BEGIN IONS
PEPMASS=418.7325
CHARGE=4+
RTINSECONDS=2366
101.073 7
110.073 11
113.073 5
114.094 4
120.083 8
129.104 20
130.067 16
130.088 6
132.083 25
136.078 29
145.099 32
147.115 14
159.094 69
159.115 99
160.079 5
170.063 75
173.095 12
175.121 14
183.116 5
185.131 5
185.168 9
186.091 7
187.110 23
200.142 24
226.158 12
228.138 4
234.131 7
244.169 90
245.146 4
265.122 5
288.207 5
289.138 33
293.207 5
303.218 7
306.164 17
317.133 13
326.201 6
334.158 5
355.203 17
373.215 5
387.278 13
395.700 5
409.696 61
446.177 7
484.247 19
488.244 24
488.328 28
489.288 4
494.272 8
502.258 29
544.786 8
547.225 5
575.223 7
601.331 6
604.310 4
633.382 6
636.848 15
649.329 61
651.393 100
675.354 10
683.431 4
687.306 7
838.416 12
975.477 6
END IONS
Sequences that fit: {"TANIALIHYADGEKR": "very strong"}
Matched intensity: 17%; Bonds covered: 11 of 14; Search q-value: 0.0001; From protein: Large ribosomal subunit protein uL2 (rplB, A0A1D2JV97); Taxon: Brochothrix thermosphacta; Observed mass: 1670.901 Da; Residues whose order the peaks leave open: T1-A2, N3-I4, G12-E13
Identified fragments:
ion	m/z
a2	145.099
Y immonium	136.078
y8++	488.244
y11++	636.848
y1	175.121
y7	838.416
b2	173.095
H immonium	110.073
y6	675.354
y9++	544.786
y2	303.218
y10++	601.331
y8	975.477
y4++	245.146
y5	604.310
y4	489.288

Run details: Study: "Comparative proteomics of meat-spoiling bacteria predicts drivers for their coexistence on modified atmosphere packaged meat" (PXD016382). Sample details: material: bacterial cells; medium: meat simulation medium; time: exponential growth phase. Digestion was done with trypsin. For these measurements the instrument was Q Exactive HF-X and fragmentation was done by HCD.